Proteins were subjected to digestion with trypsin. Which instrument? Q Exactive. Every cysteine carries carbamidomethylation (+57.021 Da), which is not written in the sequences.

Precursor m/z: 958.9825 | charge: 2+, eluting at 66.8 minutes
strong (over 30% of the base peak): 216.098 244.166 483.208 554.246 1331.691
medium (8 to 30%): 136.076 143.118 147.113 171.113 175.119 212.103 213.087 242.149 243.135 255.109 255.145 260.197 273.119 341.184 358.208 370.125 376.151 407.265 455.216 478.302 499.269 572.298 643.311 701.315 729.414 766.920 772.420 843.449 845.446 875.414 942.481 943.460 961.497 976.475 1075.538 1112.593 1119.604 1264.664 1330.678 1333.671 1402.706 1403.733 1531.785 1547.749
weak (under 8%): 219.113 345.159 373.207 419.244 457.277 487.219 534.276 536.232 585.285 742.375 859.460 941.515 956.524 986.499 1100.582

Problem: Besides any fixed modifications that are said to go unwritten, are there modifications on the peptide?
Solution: No, none.

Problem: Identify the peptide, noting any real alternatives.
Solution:
- NTGIEAPDYLATVDVNPK (confidence 99%)

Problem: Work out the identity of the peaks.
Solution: 136.076 imm(Y) | 147.113 y1 | 216.098 b2 | 244.166 y2 | 255.109 b3-18 | 273.119 b3 | 341.184 y3-17 | 358.208 y3 | 376.151 PDY internal | 457.277 y4 | 572.298 y5 | 772.420 y7 | 843.449 y8 | 1119.604 y10 | 1331.691 y12

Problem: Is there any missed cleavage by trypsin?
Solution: None.